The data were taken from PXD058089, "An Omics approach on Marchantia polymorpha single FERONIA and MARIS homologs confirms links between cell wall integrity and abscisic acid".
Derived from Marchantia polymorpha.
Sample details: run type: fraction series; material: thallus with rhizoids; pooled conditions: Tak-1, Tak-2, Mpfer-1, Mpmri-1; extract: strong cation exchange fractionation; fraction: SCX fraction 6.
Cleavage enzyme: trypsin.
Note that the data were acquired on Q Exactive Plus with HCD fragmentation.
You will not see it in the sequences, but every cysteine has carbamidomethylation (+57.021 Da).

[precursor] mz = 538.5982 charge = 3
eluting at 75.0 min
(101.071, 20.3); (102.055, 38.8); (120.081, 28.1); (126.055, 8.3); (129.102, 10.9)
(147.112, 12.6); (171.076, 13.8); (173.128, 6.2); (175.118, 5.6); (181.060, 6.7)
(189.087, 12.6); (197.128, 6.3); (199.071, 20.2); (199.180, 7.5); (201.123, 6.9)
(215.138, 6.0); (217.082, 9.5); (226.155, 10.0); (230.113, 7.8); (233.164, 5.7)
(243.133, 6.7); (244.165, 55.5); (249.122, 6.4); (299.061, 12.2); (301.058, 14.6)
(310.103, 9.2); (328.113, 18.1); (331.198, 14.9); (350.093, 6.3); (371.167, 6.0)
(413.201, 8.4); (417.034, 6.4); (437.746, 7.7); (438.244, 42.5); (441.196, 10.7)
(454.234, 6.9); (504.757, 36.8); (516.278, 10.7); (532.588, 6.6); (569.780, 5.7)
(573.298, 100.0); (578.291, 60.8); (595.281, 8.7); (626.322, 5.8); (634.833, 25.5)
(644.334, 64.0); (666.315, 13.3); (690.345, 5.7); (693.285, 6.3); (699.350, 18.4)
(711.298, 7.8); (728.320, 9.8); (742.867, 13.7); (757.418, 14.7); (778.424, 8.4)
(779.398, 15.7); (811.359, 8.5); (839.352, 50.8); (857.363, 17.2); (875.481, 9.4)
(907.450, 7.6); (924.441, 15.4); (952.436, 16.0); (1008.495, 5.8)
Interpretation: unassigned